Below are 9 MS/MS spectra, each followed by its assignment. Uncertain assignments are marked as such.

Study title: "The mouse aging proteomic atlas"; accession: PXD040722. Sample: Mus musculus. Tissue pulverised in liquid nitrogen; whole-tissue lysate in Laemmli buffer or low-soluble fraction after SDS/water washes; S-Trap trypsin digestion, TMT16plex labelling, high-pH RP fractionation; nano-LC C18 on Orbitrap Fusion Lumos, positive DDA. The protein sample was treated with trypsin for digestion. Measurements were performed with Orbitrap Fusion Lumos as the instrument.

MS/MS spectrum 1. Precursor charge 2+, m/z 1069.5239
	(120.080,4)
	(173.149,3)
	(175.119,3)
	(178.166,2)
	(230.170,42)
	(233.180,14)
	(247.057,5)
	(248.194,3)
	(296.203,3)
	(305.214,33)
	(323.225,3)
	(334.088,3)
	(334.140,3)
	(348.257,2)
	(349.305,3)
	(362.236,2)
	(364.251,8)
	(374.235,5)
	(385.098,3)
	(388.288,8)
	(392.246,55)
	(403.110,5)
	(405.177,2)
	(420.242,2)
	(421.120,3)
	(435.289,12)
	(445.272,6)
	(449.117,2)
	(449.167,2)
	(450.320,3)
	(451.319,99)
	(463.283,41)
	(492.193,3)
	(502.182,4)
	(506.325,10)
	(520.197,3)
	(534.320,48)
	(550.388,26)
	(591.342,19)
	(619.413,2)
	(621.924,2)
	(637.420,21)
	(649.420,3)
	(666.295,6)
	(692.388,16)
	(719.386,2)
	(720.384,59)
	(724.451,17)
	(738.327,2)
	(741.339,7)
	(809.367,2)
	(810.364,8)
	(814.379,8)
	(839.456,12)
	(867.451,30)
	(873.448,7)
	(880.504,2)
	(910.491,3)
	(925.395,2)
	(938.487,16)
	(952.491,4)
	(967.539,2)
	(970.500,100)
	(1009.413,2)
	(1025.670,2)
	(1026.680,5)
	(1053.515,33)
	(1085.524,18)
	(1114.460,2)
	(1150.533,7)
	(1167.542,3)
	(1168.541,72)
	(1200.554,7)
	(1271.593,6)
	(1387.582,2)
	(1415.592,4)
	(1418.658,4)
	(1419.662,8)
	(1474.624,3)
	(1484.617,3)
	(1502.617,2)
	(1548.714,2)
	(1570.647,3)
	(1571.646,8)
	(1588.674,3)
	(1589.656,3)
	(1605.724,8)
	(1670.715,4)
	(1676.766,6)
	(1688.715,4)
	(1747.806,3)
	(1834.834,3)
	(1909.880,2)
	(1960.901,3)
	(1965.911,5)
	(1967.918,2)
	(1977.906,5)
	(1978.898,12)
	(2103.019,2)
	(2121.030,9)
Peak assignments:
F immonium	120.080
internal PC[+45.9877]	247.057
cleaved tag	305.214
internal PC[+45.9877]S	334.088
internal GEF	334.140
a1	364.251
b1	392.246
internal AGEF	405.177
internal PC[+45.9877]SS	421.120
a2	435.289
b2-H2O	445.272
internal DPC[+45.9877]S	449.117
internal FADD	449.167
y1	451.319
b2	463.283
a3	506.325
b3	534.320
y2	550.388
b4	591.342
y3-H2O	619.413
y3	637.420
a5	692.388
b5	720.384
y4	724.451
a6	839.456
b6	867.451
y5	873.448
a7	910.491
b7	938.487
y6-H2O	952.491
y6	970.500
b8	1053.515
y7	1085.524
b9-H2O	1150.533
b9	1168.541
y8	1200.554
y9	1271.593
y10	1418.658
b13-H2O	1570.647
Possible peptides:
1. [+304.2071]-SAAGEFADDPC[+45.9877]SSVK[+304.2071] [probable, 90%]
Neutral mass: 2137.033 Da

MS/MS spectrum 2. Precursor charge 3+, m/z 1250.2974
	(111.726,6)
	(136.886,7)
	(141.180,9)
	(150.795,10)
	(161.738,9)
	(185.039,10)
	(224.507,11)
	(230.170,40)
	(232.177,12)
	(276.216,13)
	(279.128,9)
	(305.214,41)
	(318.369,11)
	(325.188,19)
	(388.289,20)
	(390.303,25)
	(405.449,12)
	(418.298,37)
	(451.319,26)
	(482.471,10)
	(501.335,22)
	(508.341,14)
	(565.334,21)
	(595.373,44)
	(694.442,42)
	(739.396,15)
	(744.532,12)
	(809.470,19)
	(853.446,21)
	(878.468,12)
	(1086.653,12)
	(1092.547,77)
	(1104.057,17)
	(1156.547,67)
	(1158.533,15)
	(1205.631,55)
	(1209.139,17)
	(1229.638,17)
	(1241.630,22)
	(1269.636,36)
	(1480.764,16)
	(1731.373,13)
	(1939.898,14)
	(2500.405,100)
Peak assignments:
cleaved tag	305.214
internal PLN	325.188
a1	390.303
b1	418.298
y1	451.319
b2-CH4SO	501.335
y2	508.341
b2	565.334
y3	595.373
y4	694.442
b4	739.396
y5	809.470
b5	853.446
b8-CH4SO	1092.547
b8	1156.547
b9-CH4SO	1205.631
a9	1241.630
b9	1269.636
Possible peptides:
1. [+304.2071]-LM[+15.9949]SSNSTDLPLNIEC[+45.9877]FM[+15.9949]NDK[+304.2071]DVSGK[+304.2071] [probable, 90%]
Neutral mass: 3747.870 Da

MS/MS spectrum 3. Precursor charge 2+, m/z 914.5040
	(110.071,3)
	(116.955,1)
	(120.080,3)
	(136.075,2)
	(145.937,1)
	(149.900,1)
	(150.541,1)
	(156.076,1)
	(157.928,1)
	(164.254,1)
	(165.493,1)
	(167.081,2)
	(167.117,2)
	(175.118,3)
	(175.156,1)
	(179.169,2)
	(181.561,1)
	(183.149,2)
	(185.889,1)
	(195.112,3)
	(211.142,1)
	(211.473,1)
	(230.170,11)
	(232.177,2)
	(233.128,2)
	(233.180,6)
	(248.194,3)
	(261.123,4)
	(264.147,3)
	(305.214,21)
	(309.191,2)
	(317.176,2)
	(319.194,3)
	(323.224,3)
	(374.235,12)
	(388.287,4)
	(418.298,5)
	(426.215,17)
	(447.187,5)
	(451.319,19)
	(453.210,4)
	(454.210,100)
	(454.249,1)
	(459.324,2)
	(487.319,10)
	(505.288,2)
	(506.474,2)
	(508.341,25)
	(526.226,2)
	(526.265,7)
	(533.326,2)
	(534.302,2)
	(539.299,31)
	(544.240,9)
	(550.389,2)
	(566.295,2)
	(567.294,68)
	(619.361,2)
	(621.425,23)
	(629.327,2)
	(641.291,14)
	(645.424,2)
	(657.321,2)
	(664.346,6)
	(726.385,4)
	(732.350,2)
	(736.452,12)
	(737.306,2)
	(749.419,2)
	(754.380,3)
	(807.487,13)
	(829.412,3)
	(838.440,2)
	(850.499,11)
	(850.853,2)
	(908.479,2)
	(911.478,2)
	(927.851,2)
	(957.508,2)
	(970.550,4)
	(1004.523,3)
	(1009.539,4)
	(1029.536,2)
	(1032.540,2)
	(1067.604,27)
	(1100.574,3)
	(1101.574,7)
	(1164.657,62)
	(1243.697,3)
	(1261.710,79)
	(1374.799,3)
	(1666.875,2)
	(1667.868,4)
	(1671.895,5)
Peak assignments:
Y immonium	136.075
internal PP-CO	167.117
internal IP-CO	183.149
internal PP	195.112
internal IP	211.142
internal PY-CO	233.128
internal PY	261.123
cleaved tag	305.214
a1	426.215
internal PYAD	447.187
y1	451.319
b1	454.210
y2	508.341
internal PPPYA	526.265
y7²⁺	534.302
a2	539.299
internal PPYAD	544.240
b2	567.294
y3	621.425
internal PPPYAD	641.291
internal PPYADL	657.321
b3	664.346
y4	736.452
y5	807.487
y6	970.550
y7	1067.604
y8	1164.657
y9-H2O	1243.697
y9	1261.710
y10	1374.799
Possible peptides:
1. [+304.2071]-C[+45.9877]IPPPYADLGK[+304.2071] [probable, 90%]
Neutral mass: 1826.993 Da

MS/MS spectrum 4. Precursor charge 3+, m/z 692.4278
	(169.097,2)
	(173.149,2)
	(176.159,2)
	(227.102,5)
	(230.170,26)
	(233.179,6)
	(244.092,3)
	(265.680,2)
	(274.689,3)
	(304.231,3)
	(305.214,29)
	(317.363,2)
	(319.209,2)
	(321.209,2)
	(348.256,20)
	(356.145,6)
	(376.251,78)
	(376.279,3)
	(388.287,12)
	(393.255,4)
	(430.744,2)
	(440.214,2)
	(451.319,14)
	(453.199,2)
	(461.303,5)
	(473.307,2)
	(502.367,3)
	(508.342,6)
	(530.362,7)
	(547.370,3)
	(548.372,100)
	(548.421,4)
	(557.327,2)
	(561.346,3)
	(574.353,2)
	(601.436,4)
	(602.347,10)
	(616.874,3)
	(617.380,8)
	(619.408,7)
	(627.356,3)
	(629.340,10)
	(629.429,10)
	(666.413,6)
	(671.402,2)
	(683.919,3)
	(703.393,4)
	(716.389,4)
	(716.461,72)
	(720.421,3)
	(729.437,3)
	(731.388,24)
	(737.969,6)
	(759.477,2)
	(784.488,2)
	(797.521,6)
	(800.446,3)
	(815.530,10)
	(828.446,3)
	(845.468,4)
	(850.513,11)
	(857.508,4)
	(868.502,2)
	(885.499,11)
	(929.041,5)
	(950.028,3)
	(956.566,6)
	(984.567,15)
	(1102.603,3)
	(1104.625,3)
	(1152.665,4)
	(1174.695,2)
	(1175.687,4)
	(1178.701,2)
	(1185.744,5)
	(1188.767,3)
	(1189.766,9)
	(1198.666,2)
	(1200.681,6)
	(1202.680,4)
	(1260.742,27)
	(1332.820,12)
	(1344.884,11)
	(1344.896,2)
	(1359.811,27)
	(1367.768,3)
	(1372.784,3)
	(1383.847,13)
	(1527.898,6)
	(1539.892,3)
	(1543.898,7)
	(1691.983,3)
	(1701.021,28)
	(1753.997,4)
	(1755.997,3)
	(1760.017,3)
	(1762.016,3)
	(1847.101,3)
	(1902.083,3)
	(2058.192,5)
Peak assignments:
internal PA	169.097
internal PE	227.102
y2²⁺	274.689
cleaved tag	305.214
a1	348.256
internal PEE	356.145
b1	376.251
y1	451.319
internal PEEP	453.199
b2	473.307
y2-H2O	530.362
y2	548.372
a3	574.353
b3	602.347
y3	619.408
internal PK[TMTpro]V	629.429
b7-H2O²⁺	671.402
a4	703.393
y4	716.461
b8-NH3²⁺	720.421
b4	731.388
internal PK[TMTpro]VPA	797.521
a5	800.446
y5	815.530
b5	828.446
y10²⁺	850.513
internal PEEPK[TMTpro]	885.499
internal PEEPK[TMTpro]V	984.567
b6	1260.742
y7	1344.884
b7	1359.811
b9	1527.898
Possible peptides:
1. [TMTpro]-APEEPK[TMTpro]VPAPK[TMTpro] [confident, 99%]
Formula: C77[13C]21H162N16[15N]6O25
Calculated monoisotopic mass: 2074.2608 Da
Error: +0.4 ppm
Neutral mass: 2074.262 Da

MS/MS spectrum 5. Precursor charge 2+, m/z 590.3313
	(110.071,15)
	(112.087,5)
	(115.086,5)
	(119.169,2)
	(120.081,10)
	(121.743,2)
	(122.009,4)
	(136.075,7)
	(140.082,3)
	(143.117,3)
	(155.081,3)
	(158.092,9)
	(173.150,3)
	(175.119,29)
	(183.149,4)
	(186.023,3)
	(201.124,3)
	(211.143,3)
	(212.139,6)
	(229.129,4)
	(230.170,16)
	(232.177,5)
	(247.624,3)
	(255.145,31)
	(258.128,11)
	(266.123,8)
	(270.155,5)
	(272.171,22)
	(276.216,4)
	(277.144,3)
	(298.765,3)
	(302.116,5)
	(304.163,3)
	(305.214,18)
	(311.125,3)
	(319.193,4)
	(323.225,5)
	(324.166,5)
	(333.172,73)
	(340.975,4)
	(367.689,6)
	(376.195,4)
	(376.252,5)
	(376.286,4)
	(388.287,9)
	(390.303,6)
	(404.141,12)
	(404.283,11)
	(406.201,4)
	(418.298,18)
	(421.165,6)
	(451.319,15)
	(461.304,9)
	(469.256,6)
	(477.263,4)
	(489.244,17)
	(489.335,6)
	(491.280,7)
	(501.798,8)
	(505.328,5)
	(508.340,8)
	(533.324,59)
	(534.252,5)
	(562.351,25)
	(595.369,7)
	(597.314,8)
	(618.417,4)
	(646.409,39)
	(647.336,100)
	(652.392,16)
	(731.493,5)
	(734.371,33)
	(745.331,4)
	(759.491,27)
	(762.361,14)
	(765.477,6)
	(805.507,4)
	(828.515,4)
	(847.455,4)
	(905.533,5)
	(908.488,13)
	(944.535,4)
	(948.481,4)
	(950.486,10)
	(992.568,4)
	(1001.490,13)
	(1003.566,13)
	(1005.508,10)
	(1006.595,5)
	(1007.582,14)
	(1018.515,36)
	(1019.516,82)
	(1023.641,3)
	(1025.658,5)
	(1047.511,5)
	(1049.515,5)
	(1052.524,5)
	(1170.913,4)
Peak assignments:
R-NH3 immonium	112.087
y1-NH3	158.092
y1	175.119
y2-NH3	255.145
y2	272.171
cleaved tag	305.214
a1	390.303
y3-NH3	404.141
b1	418.298
y3	421.165
a2	505.328
b2	533.324
y4	534.252
a3	618.417
b3	646.409
y5	647.336
a4	731.493
y6-NH3	745.331
b4	759.491
y6	762.361
b5	908.488
Possible peptides:
1. [+304.2071]-LDIIC[+45.9877]PR [possible, 45%]
2. [+304.2071]-LDLLC[+45.9877]PR [possible, 45%]
The sequence fits with Ile and with Leu.
Neutral mass: 1178.648 Da

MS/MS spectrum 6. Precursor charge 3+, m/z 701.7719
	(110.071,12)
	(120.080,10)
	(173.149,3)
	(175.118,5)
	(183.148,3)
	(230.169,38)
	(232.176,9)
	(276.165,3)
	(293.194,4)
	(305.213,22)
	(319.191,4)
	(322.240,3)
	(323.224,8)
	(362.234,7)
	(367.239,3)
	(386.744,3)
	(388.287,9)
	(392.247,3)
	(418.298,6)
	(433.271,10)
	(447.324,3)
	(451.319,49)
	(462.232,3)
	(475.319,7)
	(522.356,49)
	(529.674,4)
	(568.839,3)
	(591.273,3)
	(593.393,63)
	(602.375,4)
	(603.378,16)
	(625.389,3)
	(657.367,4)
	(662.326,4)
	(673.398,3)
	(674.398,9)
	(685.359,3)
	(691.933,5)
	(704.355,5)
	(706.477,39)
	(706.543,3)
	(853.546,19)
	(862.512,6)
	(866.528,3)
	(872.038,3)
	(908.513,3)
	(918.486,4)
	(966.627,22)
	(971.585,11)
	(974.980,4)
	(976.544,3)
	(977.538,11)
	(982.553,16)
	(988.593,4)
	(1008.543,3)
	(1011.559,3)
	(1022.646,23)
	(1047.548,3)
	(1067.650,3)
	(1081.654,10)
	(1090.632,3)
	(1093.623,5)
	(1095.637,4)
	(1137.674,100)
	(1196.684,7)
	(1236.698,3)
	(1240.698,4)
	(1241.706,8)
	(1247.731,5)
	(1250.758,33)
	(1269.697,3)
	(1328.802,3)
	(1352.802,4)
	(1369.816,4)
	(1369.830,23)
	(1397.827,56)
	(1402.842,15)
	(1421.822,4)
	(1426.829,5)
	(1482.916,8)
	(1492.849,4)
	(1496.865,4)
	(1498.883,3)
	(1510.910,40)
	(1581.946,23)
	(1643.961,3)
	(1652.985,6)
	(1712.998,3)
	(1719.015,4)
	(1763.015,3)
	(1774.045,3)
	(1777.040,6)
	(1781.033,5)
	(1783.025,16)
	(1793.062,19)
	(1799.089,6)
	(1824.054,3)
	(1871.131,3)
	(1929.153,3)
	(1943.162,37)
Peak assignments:
F immonium	120.080
cleaved tag	305.213
b1	362.234
a2	447.324
y1	451.319
b2	475.319
y2	522.356
y3	593.393
y4	706.477
y5	853.546
y6	966.627
b4	1022.646
y7	1081.654
b5	1137.674
y8	1196.684
b6	1250.758
a7	1369.830
b7	1397.827
a8	1482.916
b8	1510.910
b9	1581.946
b10	1652.985
Possible peptides:
1. [TMTpro]-GLK[TMTpro]DDLFLAAK[TMTpro] [confident, 99%]
Formula: C79[13C]21H166N16[15N]6O25
Calculated monoisotopic mass: 2102.2921 Da
Error: +0.8 ppm
Neutral mass: 2102.294 Da

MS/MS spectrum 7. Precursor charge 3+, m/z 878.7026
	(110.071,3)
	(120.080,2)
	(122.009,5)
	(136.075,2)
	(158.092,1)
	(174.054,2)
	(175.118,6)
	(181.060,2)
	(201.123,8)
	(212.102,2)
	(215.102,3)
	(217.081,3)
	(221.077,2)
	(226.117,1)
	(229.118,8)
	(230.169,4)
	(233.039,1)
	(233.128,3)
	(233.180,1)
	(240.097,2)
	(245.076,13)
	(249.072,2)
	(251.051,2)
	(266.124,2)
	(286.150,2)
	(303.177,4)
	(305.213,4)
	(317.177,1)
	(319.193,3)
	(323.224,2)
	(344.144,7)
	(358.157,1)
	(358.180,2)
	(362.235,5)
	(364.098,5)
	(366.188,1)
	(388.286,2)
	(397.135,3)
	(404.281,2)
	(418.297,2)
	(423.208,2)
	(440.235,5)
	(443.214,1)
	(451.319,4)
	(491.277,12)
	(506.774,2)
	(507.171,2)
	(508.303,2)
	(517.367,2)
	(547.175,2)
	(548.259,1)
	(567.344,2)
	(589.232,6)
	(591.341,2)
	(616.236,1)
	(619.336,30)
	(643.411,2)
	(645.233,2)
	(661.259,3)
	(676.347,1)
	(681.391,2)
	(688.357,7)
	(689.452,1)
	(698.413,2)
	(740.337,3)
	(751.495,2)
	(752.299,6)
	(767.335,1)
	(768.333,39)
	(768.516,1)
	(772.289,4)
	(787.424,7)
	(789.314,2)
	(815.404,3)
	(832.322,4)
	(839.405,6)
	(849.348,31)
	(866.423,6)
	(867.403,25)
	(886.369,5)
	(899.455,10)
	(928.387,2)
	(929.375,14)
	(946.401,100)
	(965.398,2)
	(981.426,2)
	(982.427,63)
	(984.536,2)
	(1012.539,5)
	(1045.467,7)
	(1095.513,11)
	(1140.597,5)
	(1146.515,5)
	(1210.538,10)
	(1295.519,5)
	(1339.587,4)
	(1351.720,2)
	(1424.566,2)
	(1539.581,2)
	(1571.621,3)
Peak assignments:
H immonium	110.071
Y immonium	136.075
y1-NH3	158.092
y1	175.118
internal TV	201.123
internal VD	215.102
internal DE-CO	217.081
internal C[+45.9877]V-CO	221.077
internal DI	229.118
internal C[+45.9877]T-H2O	233.039
internal DE	245.076
internal C[+45.9877]V	249.072
internal C[+45.9877]T	251.051
internal HQ	266.124
y2-NH3	286.150
y2	303.177
cleaved tag	305.213
internal DID	344.144
internal IDE	358.157
b1	362.235
internal C[+45.9877]VD	364.098
y3-NH3	423.208
y3	440.235
internal VDID	443.214
b2	491.277
internal PPYC[+45.9877]	507.171
internal PYC[+45.9877]H	547.175
y4	589.232
a3	591.341
b3	619.336
a4	740.337
y5	752.299
b4	768.333
internal PPYC[+45.9877]HQ	772.289
y6-NH3	832.322
a5	839.405
y6	849.348
b5	867.403
y7-NH3	929.375
y7	946.401
b6-NH3	965.398
b6	982.427
y8	1045.467
b7	1095.513
y9	1146.515
b8	1210.538
y10	1295.519
b9	1339.587
y11	1424.566
y12	1539.581
b11-H2O	1571.621
Possible peptides:
1. [+304.2071]-GEQC[+45.9877]VDIDEC[+45.9877]TVPPYC[+45.9877]HQR [probable, 90%]
Neutral mass: 2633.086 Da

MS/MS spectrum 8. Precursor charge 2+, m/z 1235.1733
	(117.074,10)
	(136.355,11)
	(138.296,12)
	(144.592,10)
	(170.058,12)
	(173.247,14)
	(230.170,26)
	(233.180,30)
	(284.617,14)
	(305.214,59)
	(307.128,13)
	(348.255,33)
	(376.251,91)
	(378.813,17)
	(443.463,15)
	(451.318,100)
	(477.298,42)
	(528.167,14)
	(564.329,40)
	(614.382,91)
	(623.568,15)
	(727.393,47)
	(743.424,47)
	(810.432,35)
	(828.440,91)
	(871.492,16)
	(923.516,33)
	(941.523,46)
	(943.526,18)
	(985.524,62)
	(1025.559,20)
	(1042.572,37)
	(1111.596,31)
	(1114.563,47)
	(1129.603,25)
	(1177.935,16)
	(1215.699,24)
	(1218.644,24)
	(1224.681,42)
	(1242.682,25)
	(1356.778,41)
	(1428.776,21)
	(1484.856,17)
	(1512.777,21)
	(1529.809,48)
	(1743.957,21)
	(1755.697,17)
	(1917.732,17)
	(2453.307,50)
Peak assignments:
cleaved tag	305.214
a1	348.255
b1	376.251
y1	451.318
b2	477.298
b3	564.329
y2	614.382
b4	727.393
y3	743.424
b5-H2O	810.432
b5	828.440
b6-H2O	923.516
b6	941.523
y5	985.524
b7	1042.572
b8-H2O	1111.596
y6	1114.563
b8	1129.603
b9-H2O	1224.681
b9	1242.682
Possible peptides:
1. [TMTpro]-ATSYTITSLIENQEYK[TMTpro] [confident, 99%]
Formula: C98[13C]14H179N21[15N]4O36
Calculated monoisotopic mass: 2468.3296 Da
Error: +1.0 ppm
Neutral mass: 2468.332 Da

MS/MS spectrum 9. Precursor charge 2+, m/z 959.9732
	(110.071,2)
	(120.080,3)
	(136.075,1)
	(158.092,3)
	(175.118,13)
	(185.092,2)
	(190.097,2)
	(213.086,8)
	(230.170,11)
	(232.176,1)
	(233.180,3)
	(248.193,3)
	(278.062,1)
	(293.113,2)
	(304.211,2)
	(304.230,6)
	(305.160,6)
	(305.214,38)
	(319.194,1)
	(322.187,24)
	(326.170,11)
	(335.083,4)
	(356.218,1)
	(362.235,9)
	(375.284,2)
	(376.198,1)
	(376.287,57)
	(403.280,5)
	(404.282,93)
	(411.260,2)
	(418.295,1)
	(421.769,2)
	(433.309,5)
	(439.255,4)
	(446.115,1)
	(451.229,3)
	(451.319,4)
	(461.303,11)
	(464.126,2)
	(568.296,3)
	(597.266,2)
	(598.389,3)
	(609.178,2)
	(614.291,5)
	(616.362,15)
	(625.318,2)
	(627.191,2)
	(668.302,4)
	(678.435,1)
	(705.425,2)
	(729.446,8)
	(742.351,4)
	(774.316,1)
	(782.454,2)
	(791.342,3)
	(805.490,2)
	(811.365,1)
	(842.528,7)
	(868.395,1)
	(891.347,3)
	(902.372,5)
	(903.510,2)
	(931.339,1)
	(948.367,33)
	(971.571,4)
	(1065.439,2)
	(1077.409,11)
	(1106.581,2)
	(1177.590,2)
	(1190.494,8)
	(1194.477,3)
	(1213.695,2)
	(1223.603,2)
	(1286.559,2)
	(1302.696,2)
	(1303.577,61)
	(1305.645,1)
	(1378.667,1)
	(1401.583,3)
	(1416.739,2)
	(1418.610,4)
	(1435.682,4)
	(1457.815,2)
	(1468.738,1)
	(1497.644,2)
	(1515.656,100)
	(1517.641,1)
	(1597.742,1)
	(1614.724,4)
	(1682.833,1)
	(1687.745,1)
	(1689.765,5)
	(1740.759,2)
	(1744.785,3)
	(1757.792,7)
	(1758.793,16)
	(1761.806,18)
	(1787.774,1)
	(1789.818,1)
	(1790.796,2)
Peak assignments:
F immonium	120.080
Y immonium	136.075
y1-NH3	158.092
y1	175.118
internal PD-CO	185.092
internal PD	213.086
internal C[+45.9877]Q	278.062
internal YE	293.113
y2-NH3	305.160
cleaved tag	305.214
y2	322.187
internal PDL	326.170
internal GC[+45.9877]Q	335.083
internal LLE	356.218
a1	376.287
b1	404.282
internal PDLL	439.255
y3	451.229
internal EGC[+45.9877]Q	464.126
internal PDLLE	568.296
y4-NH3	597.266
y4	614.291
b3	616.362
internal PDLLEG	625.318
b4	729.446
y5	742.351
b5	842.528
y6	891.347
y7-NH3	931.339
y7	948.367
b6	971.571
y8	1077.409
b8	1177.590
y9	1190.494
y10-NH3	1286.559
y10	1303.577
b9	1305.645
y11-NH3	1401.583
y11	1418.610
y12-H2O	1497.644
y12	1515.656
b11	1597.742
Possible peptides:
1. [+304.2071]-VPDLLEGC[+45.9877]QYEFR [probable, 90%]
Neutral mass: 1917.932 Da